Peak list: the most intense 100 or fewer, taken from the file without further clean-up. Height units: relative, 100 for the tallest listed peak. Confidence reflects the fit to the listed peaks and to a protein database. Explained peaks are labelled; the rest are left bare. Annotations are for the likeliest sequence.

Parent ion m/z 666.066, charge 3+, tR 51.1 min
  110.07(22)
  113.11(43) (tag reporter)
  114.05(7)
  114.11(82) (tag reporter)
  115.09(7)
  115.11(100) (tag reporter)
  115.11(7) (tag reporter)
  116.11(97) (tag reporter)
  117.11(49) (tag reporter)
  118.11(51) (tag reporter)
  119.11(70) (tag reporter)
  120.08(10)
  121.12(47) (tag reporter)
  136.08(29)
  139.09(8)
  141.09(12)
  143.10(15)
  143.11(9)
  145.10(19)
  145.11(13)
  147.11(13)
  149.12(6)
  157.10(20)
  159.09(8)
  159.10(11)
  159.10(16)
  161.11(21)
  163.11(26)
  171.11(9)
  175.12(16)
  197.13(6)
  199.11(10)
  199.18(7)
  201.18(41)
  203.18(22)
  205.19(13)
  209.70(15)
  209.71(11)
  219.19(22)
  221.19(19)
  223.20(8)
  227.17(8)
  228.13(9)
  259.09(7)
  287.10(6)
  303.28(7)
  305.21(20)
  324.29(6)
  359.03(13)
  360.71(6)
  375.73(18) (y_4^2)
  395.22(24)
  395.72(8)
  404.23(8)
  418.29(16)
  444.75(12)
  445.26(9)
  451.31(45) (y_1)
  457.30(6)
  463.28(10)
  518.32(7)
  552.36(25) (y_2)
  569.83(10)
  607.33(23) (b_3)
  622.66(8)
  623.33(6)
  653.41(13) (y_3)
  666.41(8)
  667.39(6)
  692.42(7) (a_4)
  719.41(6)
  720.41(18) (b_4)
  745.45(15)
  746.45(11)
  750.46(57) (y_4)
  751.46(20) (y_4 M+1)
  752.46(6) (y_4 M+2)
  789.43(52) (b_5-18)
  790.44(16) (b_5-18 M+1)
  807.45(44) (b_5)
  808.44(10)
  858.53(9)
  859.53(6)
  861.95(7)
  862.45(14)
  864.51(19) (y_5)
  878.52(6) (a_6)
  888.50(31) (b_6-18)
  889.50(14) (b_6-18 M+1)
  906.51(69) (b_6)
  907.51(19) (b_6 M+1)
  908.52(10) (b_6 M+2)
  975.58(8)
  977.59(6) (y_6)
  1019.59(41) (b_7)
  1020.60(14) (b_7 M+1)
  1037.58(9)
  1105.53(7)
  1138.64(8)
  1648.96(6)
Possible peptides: {"[iTRAQ8plex]-TSNLSVIINPTTK[iTRAQ8plex]": 0.99}
Elemental formula: C74[13C]14H154N22[15N]2O27
Intensity explained: 58%
Backbone bonds with an ion: 10 of 12
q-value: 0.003
Cleavage: one end was not made by the enzyme
Stretches of unproven order: T1-N3

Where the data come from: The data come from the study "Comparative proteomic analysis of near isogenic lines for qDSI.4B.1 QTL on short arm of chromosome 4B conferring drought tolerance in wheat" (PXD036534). The sample originates from Triticum aestivum. The sample: strain: near-isogenic line pair qDSI.4B.1-8; material: flag leaf; time: 7 days after anthesis; fraction: 8. Digestion: trypsin. Data were collected on Q Exactive HF.